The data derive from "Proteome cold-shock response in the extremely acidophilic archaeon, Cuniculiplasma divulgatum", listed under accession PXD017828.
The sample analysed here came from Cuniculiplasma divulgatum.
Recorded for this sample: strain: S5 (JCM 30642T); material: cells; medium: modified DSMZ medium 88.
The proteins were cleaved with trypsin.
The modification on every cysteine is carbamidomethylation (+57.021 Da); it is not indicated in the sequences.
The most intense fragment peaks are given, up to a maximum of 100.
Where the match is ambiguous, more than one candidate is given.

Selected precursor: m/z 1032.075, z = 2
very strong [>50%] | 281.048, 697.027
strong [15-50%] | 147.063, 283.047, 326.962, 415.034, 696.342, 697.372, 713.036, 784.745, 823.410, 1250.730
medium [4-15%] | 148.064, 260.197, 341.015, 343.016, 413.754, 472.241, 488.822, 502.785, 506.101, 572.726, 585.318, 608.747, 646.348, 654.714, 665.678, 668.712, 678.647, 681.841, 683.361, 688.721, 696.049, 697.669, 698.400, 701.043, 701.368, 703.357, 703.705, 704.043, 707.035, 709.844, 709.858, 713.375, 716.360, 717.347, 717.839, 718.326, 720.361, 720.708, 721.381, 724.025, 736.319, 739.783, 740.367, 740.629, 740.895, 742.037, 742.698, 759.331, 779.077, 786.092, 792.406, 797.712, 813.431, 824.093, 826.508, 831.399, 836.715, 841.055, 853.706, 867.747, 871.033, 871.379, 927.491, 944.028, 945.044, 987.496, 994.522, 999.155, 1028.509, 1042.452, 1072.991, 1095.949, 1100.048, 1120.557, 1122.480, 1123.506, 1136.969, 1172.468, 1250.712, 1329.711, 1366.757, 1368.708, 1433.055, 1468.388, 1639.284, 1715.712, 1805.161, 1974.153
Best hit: GDSIVIIDPPMVPGLVEAIK
Reliability: strong, 90%
Close rivals: none found
Modified residues: none; Formula: C94H159N21O28S; Monoisotopic mass: 2062.1384 Da; Intensity explained: 5%; Cleavages seen: 6 of 19; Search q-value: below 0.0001; Observed mass: 2062.135 Da
Fragment assignments: y2 = 260.197; b5 = 472.241; b6 = 585.318; b7 = 698.400; b8 = 813.431; y8 = 826.508; b11-H2O = 1120.557; y12 = 1250.712